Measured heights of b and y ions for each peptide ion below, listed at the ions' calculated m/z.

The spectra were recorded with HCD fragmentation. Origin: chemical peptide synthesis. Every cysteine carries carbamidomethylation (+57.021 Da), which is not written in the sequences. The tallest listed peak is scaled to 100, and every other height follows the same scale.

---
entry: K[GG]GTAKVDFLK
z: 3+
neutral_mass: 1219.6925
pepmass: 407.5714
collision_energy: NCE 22
mass: [147.113,260.197,300.167,300.677,311.184,350.211,375.231,401.214,407.265,407.725,410.750,461.274,472.251,481.259,489.785,522.292,537.801,600.346,621.361,749.456,820.493,961.510,978.562]
abundance: [89,16,10,14,48,10,23,20,75,42,18,33,38,33,100,82,20,15,84,13,9,24,19]
label: ["y1","y2","b2","b5^2+","y5^2+","b6^2+","y6^2+","b3","y3","b7^2+","y7^2+","y8^2+","b4","b8^2+","y9^2+","y4","b9^2+","b5","y5","y6","y7","b8","y9"]

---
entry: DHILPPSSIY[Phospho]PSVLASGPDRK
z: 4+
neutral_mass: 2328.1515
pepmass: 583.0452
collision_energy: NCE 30
mass: [147.113,253.093,286.661,288.661,303.214,330.177,365.696,366.177,422.238,479.261,494.917,515.294,523.927,563.814,572.315,576.314,617.640,659.347,685.329,730.384,741.871,760.399,785.387,828.903,843.468,847.431,1029.569,1126.621]
abundance: [13,37,6,7,12,18,16,49,11,100,17,23,17,63,27,34,14,49,65,55,12,8,12,16,27,15,8,18]
label: ["y1","b2","y5^2+","b5^2+","y2","y6^2+","y7^2+","b3","y8^2+","b4","y13^3+","y4","y14^3+","y11^2+","y5","b5","y17^3+","y6","y12^2+","y7","y13^2+","b7","y14^2+","y15^2+","y8","b8","y10","y11"]

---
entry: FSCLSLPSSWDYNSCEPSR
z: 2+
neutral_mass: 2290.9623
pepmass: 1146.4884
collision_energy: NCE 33
mass: [175.119,235.108,359.204,395.138,488.246,508.222,595.254,648.277,708.339,735.309,792.823,849.352,1012.415,1127.442,1313.521,1400.554,1487.586,1584.638,1697.722,1784.754]
abundance: [4,5,28,18,6,5,6,6,2,10,9,11,31,13,12,8,6,100,4,5]
label: ["y1","b2","y3","b3","y4","b4","b5","y5","b6","y6","y13^2+","y7","y8","y9","y10","y11","y12","y13","y14","y15"]

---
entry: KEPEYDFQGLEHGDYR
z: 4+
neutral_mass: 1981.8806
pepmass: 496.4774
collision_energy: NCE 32
mass: [175.119,258.145,324.148,338.182,355.198,388.670,445.212,453.209,473.723,484.240,510.231,537.752,611.286,647.304,668.806,762.330,776.332,889.416,909.399,946.438]
abundance: [15,14,26,100,4,8,6,6,72,46,29,9,19,43,12,49,19,3,9,15]
label: ["y1","b2","y5^2+","y2","b3","y6^2+","y7^2+","y3","y8^2+","b4","y4","y9^2+","y10^2+","b5","b11^2+","b6","y6","y7","b7","y8"]

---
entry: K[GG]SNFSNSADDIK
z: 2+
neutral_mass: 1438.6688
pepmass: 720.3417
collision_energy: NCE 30
mass: [147.113,260.197,330.177,375.224,444.220,490.251,561.288,591.289,648.320,678.321,762.363,849.395,996.463,1065.460,1110.506,1180.487,1197.538,1293.571]
abundance: [49,68,31,26,30,14,20,30,30,13,30,97,61,7,100,43,70,12]
label: ["y1","y2","b2","y3","b3","y4","y5","b4","y6","b5","y7","y8","y9","b9","y10","b10","y11","b11"]

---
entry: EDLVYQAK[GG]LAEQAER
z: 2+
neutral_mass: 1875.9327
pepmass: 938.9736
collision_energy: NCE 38
mass: [175.119,245.077,358.161,375.199,457.229,503.257,632.300,703.337,816.421,1058.559,1129.596,1257.655,1420.718,1519.786]
abundance: [29,100,70,9,8,25,21,56,49,46,76,52,65,10]
label: ["y1","b2","b3","y3","b4","y4","y5","y6","y7","y8","y9","y10","y11","y12"]

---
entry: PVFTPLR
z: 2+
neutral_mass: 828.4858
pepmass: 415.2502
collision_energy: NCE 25
mass: [175.119,197.128,344.197,385.256,445.245,486.303,633.372,732.440]
abundance: [5,32,3,9,1,14,100,26]
label: ["y1","b2","b3","y3","b4","y4","y5","y6"]

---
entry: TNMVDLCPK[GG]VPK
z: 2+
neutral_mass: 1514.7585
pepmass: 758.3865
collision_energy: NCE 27
mass: [147.113,216.098,244.166,343.234,347.138,446.207,561.234,682.425,842.455,955.539,1070.566,1169.635,1272.608,1300.675]
abundance: [13,90,71,14,67,18,13,65,37,20,100,44,19,14]
label: ["y1","b2","y2","y3","b3","b4","b5","y5","y6","y7","y8","y9","b10","y10"]

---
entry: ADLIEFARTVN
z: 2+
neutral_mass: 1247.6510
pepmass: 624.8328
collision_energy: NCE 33
mass: [133.061,187.071,300.155,413.239,489.278,542.282,560.315,707.383,836.426,916.489,949.510,1017.536,1062.594,1116.605]
abundance: [16,13,71,9,11,2,21,54,100,4,29,7,2,7]
label: ["y1","b2","b3","b4","y4","b5","y5","y6","y7","b8","y8","b9","y9","b10"]

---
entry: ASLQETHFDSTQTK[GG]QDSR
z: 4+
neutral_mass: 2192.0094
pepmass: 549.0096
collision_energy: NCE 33
mass: [159.076,175.119,262.151,374.191,377.178,424.715,457.722,488.744,505.237,539.268,582.784,598.607,640.297,641.293,673.305,673.640,678.987,707.998,713.831,747.374,767.368,782.361,832.885,848.422,897.406,961.435,976.481,1077.528,1164.560,1279.587,1426.656]
abundance: [25,8,100,10,28,13,3,2,78,4,5,6,2,14,6,3,7,3,5,42,2,14,10,57,12,9,13,3,5,6,4]
label: ["b2","y1","y2","y5^2+","y3","y6^2+","b8^2+","y7^2+","y4","y8^2+","y9^2+","y14^3+","y10^2+","y15^3+","b12^2+","b17^3+","y16^3+","y17^3+","y11^2+","y5","b7","y12^2+","y13^2+","y6","y14^2+","y15^2+","y7","y8","y9","y10","y11"]

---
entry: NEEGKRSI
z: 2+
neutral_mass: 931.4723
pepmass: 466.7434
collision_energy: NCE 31
mass: [132.102,219.134,244.093,280.679,345.201,357.680,373.135,375.235,409.722,503.330,560.352,689.394,714.353,818.437]
abundance: [3,3,32,7,8,2,7,21,16,9,72,100,2,17]
label: ["y1","y2","b2","y5^2+","y6^2+","b6^2+","b3","y3","y7^2+","y4","y5","y6","b6","y7"]

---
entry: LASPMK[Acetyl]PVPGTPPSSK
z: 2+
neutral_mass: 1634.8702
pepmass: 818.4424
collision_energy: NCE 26
mass: [147.113,185.128,272.160,418.230,500.254,515.282,568.819,616.330,634.339,670.359,682.866,726.382,770.404,866.480,966.525,1121.602,1136.631,1267.672,1364.724]
abundance: [1,2,4,2,2,38,11,3,2,26,100,40,49,9,99,9,12,2,8]
label: ["y1","b2","b3","y4","b5","y5","y11^2+","y6","y12^2+","b6","y13^2+","y14^2+","y8","b8","y10","b11","y11","y12","y13"]